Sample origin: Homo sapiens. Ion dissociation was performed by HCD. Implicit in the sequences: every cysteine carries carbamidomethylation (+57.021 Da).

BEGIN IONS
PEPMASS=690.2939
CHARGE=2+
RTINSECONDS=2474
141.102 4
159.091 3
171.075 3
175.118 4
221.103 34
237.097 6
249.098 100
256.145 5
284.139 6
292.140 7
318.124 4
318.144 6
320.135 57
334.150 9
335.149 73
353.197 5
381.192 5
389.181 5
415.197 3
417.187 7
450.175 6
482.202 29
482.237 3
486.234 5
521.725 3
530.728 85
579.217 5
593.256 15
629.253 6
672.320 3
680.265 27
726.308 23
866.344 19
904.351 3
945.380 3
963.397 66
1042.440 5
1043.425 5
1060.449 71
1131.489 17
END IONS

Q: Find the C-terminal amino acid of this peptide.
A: R, that is, arginine.

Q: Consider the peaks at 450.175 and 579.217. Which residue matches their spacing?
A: Between the peaks lies a gap of 129.042, matching glutamate (E), for which the residue mass is 129.043.

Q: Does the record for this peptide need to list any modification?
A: Yes. Modification(s): cyclisation to pyroglutamate on the N-terminus.

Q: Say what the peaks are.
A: y1 +R (175.118); y2 +C (335.149); y3 +D (450.175); y4 +E (579.217); y5 +T (680.265); y6 +W (866.344); y7 +P (963.397); y7++ (482.202); y8 +P (1060.449); y8++ (530.728); y9 +A (1131.489); b2 +(-17.03)-QH (249.098); b3 +A (320.135); b4 +P (417.187); y2-NH3 (318.124); y7-H2O (945.380); y8-H2O (1042.440); y8-NH3 (1043.425); y8-H2O++ (521.725); a2 (221.103); a3 (292.140); int PW-CO (256.145); int PW (284.139); int PPW (381.192); int PPWT (482.237); int PWTED (629.253); int PPWTED (726.308); imm. W (159.091)

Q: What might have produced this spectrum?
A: (-17.03)-QHAPPWTEDCR (secure, 99%)

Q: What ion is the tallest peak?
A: What appears at m/z 249.098 is b2, namely the first 2 residues (QH), charge 1+.